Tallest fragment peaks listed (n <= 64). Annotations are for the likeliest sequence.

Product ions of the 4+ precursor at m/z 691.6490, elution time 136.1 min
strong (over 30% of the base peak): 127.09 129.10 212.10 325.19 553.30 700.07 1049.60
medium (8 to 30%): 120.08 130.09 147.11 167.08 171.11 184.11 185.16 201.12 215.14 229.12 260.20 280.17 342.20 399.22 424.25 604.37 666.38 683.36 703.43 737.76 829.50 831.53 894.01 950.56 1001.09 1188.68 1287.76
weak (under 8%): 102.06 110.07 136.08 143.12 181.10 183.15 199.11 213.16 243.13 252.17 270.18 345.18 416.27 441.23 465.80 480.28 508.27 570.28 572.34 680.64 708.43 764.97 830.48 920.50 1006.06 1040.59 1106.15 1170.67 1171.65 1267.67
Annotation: imm(E) at 102.06 | a1 at 127.09 | y1-H2O at 129.10 | y1-NH3 at 130.09 | internal GI-CO at 143.12 | y1 at 147.11 | internal GI at 171.11 | internal PT-H2O at 181.10 | a2 at 184.11 | internal IV-CO at 185.16 | internal PT at 199.11 | internal VE-CO at 201.12 | b2 at 212.10 | internal IV at 213.16 | internal TL at 215.14 | internal VE at 229.12 | internal EL at 243.13 | y2 at 260.20 | internal GIV at 270.18 | b3 at 325.19 | internal IVE at 342.20 | internal VSSA at 345.18 | internal GIVE at 399.22 | y8^2 at 416.27 | b4 at 424.25 | internal ELPT at 441.23 | y9^2 at 465.80 | b5 at 553.30 | internal PTLEE at 570.28 | y6 at 604.37 | b6 at 666.38 | internal PTLEEL at 683.36 | y19^3 at 700.07 | y7 at 703.43 | y13^2 at 708.43 | y20^3 at 737.76 | y14^2 at 764.97 | y15^2 at 829.50 | y8 at 831.53 | y16^2 at 894.01 | y17^2 at 950.56 | y18^2 at 1001.09 | y19-H2O^2 at 1040.59 | y19^2 at 1049.60 | y20^2 at 1106.15 | y21^2 at 1170.67 | y11-NH3 at 1171.65 | y11 at 1188.68 | y12 at 1287.76
Best hit: [Carbamidomethyl]-PGIVELPTLEELKVEEVKVSSAVLK, probability 70%

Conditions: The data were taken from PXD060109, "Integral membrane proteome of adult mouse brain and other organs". The sample analysed here came from Mus musculus. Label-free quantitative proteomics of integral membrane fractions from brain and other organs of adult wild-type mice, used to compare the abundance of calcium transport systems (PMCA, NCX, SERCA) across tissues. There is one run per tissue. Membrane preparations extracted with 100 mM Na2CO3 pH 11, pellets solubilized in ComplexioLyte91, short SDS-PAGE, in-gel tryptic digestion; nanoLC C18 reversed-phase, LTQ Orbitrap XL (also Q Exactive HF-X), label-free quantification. Experimental condition: genotype: wild type; material: heart; extract: integral membrane fraction (carbonate-extracted); time: adult. Cleavage enzyme: trypsin.